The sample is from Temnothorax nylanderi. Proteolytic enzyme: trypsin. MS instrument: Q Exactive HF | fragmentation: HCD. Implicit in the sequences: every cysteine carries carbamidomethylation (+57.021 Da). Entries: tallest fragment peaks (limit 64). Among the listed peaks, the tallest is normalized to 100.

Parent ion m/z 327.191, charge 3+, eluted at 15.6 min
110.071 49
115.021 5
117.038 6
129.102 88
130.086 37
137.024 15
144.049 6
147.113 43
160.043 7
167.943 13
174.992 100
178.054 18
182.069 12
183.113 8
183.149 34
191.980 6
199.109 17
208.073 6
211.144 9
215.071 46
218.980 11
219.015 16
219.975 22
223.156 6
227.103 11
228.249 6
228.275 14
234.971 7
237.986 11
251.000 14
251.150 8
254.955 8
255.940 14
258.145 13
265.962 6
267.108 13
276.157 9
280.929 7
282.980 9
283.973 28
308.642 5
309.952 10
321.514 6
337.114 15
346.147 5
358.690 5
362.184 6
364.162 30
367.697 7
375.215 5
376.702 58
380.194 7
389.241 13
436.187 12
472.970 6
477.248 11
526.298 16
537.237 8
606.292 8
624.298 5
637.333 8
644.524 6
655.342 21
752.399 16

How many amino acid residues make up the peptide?
The peptide is 8 residues long.

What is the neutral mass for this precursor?
Computed: 978.551 Da. Method: (m/z − 1.00728) × 3.

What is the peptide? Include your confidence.
* KVPEHIEK [99%]

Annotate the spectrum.
110.071 = H immonium; 129.102 = y1-18; 130.086 = y1-17; 147.113 = y1; 211.144 = b2-17; 258.145 = y2-18; 276.157 = y2; 321.514 = p-17^3; 362.184 = EHI-18 internal; 364.162 = PEH internal; 367.697 = y6-18^2; 376.702 = y6^2; 380.194 = EHI internal; 389.241 = y3; 477.248 = PEHI internal; 526.298 = y4; 606.292 = PEHIE internal; 637.333 = y5-18; 655.342 = y5; 752.399 = y6

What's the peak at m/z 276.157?
m/z 276.157 is identified as y2, representing the last 2 residues (EK), charge 1+.